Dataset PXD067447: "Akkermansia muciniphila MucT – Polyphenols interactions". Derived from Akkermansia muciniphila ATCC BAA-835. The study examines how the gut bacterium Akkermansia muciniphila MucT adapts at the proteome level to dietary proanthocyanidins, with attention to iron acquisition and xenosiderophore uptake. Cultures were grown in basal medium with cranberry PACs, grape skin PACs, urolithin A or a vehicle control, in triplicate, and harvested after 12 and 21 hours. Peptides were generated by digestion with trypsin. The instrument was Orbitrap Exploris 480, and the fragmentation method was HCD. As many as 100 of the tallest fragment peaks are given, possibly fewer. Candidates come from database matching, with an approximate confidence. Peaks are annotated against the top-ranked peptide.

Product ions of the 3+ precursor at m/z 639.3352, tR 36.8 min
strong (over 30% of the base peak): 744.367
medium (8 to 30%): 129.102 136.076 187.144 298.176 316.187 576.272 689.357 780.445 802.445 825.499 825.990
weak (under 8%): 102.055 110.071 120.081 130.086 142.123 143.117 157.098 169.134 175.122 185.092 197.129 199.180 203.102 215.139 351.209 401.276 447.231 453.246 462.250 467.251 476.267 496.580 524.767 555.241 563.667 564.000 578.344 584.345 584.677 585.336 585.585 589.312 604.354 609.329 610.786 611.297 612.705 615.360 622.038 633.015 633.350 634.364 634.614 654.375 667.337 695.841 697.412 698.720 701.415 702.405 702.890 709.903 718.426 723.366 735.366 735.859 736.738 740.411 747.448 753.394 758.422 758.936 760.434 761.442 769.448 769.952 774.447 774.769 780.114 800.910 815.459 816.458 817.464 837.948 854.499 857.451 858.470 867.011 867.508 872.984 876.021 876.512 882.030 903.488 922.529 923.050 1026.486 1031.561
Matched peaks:
175.12 → y1
185.09 → b2-H2O
203.10 → b2
298.18 → b3-H2O
316.19 → b3
462.25 → y4
467.25 → y8++
524.77 → y9++
555.24 → internal PGLGDD
610.79 → y11++
667.34 → y12++
695.84 → y13++
735.37 → y14-H2O++
735.86 → y14-NH3++
744.37 → y14++
800.91 → y15++
857.45 → y16++
Sequence: TTLIPGLGDDSRLDALCR, probability 99%
Modified residues: none; Molecular formula: C80H138N24O28S; Monoisotopic mass: 1914.9833 Da; Cleavages seen: 10 of 17; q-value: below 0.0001; Protein match: SecDF P1 head subdomain domain-containing protein (Amuc_2142, B2UPS2); Organism: Akkermansia muciniphila; Residues whose order the peaks leave open: G8-D9, S11-D14, A15-C17